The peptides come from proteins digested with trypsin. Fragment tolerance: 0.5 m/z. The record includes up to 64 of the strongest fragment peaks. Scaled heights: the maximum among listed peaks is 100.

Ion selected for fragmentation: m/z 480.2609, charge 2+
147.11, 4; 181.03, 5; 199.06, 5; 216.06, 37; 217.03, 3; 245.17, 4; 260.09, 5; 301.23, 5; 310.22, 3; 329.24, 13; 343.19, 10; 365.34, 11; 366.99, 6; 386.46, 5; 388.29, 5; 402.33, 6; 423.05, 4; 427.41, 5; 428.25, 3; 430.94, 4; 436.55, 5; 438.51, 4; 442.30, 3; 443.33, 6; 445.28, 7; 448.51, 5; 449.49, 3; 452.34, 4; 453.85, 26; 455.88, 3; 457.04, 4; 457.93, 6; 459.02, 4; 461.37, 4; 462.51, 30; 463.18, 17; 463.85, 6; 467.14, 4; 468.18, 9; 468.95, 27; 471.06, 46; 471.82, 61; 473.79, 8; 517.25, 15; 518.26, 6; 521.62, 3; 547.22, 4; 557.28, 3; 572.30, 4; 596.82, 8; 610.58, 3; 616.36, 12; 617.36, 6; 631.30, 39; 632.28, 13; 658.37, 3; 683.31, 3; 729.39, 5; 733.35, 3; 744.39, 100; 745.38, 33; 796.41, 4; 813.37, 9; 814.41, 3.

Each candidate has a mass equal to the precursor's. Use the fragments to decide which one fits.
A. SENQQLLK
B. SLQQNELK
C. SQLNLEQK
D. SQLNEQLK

Selected: D, SQLNEQLK. b and y ions matched in the spectrum: 6 for A, 7 for B, 9 for C and 12 for D.

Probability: 99%
Annotation:
147.11	y1
199.06	b2-NH3
216.06	b2
260.09	y2
301.23	a3
329.24	b3
388.29	y3
443.33	b4
471.06	prec-H2O++
517.25	y4
518.26	y4 isotope
572.30	b5
631.30	y5
632.28	y5 isotope
683.31	b6-NH3
744.39	y6
745.38	y6 isotope
796.41	b7-NH3
813.37	b7
814.41	b7 isotope